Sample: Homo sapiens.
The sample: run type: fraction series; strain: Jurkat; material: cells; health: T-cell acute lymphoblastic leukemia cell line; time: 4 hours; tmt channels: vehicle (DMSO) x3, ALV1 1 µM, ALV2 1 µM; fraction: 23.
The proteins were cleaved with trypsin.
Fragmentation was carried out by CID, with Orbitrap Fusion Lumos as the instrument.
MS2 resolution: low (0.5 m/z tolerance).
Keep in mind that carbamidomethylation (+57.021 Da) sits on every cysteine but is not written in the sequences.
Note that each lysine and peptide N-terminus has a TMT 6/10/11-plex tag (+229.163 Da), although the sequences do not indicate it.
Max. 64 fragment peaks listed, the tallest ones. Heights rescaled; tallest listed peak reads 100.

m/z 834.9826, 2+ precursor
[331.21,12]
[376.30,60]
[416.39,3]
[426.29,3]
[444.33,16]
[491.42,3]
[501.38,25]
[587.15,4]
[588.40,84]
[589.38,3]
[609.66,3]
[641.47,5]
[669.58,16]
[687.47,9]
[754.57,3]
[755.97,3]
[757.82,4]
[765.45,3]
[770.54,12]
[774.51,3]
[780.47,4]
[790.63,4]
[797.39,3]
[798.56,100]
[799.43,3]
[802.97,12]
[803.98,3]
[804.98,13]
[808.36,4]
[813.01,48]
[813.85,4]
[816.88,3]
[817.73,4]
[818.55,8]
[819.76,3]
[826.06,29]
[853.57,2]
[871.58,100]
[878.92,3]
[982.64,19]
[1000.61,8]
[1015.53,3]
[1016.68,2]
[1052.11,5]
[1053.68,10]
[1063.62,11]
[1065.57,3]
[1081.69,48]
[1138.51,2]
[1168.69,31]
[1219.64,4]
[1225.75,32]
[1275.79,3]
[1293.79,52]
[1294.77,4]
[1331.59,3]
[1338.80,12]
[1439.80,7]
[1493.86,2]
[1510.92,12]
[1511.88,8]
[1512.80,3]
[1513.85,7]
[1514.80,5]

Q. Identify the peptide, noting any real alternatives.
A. TLGPAEPSVPDK
Confidence in the match: secure
Alternatives: none found

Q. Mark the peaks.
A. y1 +K at 376.30 | y2 +D at 491.42 | y3 +P at 588.40 | y4 +V at 687.47 | y5 +S at 774.51 | y6 +P at 871.58 | y7 +E at 1000.61 | y9 +PA at 1168.69 | y10 +G at 1225.75 | y11 +L at 1338.80 | b1 +T at 331.21 | b2 +L at 444.33 | b3 +G at 501.38 | b5 +PA at 669.58 | b6 +E at 798.56 | b8 +PS at 982.64 | b9 +V at 1081.69 | b11 +PD at 1293.79 | y6-H2O at 853.57 | b2-H2O at 426.29 | b6-H2O at 780.47 | b9-H2O at 1063.62 | b11-H2O at 1275.79 | a2 at 416.39 | a5 at 641.47 | a6 at 770.54 | y8-H2O or a9 at 1053.68 | p-H2O^2 at 826.06 | y3 13C at 589.38 | b6 13C at 799.43 | b11 13C at 1294.77

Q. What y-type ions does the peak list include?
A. y1, y2, y3, y4, y5, y6, y7, y9, y10 and y11.